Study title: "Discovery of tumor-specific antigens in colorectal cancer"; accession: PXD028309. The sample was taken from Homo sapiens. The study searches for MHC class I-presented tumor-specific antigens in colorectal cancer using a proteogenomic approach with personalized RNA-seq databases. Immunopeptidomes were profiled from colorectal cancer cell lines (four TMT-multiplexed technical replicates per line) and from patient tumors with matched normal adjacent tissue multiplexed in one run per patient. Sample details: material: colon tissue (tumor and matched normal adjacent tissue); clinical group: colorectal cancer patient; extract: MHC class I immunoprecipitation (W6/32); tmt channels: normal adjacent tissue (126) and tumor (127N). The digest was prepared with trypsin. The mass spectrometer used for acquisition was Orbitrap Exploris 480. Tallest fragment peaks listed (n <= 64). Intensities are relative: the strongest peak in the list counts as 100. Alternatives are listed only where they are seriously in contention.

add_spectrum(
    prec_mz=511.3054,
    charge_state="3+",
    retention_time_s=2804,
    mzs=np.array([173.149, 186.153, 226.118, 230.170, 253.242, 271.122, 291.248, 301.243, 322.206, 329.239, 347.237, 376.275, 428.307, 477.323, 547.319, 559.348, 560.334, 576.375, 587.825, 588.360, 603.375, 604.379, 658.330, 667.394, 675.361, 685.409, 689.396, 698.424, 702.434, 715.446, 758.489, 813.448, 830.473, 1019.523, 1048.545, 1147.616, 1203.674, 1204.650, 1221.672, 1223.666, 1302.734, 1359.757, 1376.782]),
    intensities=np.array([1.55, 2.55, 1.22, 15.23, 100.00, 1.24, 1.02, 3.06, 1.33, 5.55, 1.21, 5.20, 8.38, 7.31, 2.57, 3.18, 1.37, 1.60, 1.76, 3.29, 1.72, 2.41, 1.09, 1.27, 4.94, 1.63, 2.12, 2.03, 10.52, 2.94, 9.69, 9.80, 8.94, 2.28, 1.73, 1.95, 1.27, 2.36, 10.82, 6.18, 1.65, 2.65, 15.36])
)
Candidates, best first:
1) (tmt)-VVMRDPQTK(tmt) - 99%
Modifications: a TMT 6/10/11-plex tag on the N-terminus and a TMT 6/10/11-plex tag on K9 | Formula: C61[13C]8H120N16[15N]2O18S | Calculated mass: 1530.8958 Da | Precursor mass error: -0.9 ppm | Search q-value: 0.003 | Source protein: Heterogeneous nuclear ribonucleoprotein A3 (HNRNPA3, P51991) | Location: 65-73 | Order taken from the database: P6-Q7
Fragment ions: intact tag (230.170); a1 (301.243); b1 (329.239); y1 (376.275); b2 (428.307); y2 (477.323); b3 (559.348); y3-NH3 (588.360); y4-NH3 (685.409); b4-NH3 (698.424); y4 (702.434); b4 (715.446); b5-NH3 (813.448); b5 (830.473); y8 (1203.674)